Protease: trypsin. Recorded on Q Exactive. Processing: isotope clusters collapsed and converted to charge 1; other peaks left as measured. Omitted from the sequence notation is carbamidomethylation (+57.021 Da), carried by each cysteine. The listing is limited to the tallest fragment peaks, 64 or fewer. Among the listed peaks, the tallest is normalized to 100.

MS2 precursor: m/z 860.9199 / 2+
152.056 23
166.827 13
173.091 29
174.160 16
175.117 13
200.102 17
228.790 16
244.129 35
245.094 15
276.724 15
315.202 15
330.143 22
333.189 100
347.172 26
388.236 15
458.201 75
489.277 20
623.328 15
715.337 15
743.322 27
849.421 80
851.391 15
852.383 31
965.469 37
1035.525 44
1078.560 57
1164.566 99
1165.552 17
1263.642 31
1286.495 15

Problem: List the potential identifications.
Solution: [Gln->pyro-Glu]-QFAQVESVCSLTVNR [0.99]

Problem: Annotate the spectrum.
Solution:
| m/z | ion |
|---|---|
| 175.117 | y1 |
| 200.102 | AQ internal |
| 330.143 | b3 |
| 347.172 | FAQ internal |
| 388.236 | y3 |
| 458.201 | b4 |
| 489.277 | y4 |
| 849.421 | y7 |
| 1035.525 | y9 |
| 1164.566 | y10 |
| 1263.642 | y11 |

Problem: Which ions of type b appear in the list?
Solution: b3 and b4.

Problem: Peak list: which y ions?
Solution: y1, y3, y4, y7, y9, y10 and y11.

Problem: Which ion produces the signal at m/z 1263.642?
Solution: m/z 1263.642 is due to y11, that is, the last 11 residues (VESVCSLTVNR), charge 1+.

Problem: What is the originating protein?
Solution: Lysozyme-like protein 1 (lys-1, O62415), residues 245 to 259.